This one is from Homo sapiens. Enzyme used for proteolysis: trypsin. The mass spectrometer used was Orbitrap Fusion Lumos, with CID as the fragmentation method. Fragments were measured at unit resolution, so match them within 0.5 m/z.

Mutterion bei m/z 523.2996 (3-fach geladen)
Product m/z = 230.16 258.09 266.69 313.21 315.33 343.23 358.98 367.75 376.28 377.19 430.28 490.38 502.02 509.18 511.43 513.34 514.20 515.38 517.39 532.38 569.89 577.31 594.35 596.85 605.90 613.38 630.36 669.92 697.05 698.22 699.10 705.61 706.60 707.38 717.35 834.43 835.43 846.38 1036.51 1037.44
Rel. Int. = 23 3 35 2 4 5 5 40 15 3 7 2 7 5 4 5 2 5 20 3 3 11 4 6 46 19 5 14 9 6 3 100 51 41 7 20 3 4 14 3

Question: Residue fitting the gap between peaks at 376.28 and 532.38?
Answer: They sit 156.10 apart, and that matches arginine (R) (residue mass 156.10).

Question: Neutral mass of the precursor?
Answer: 1566.877 Da = 3 × (m/z − 1.00728).

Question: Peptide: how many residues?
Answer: It contains 9 residues.

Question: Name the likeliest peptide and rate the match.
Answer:
* [TMT6plex]-LSFQESDRK[TMT6plex] (firm)

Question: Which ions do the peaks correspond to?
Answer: 266.69 is y2(2+), 315.33 is a1, 343.23 is b1, 367.75 is y4(2+), 376.28 is y1, 377.19 is y1 M+1, 430.28 is b2, 515.38 is y2-NH3, 517.39 is precursor-H2O(3+), 532.38 is y2, 569.89 is y7(2+), 577.31 is b3, 596.85 is b8(2+), 613.38 is y8(2+), 630.36 is y3-NH3, 834.43 is b5, 835.43 is b5 M+1, 1036.51 is b7, 1037.44 is b7 M+1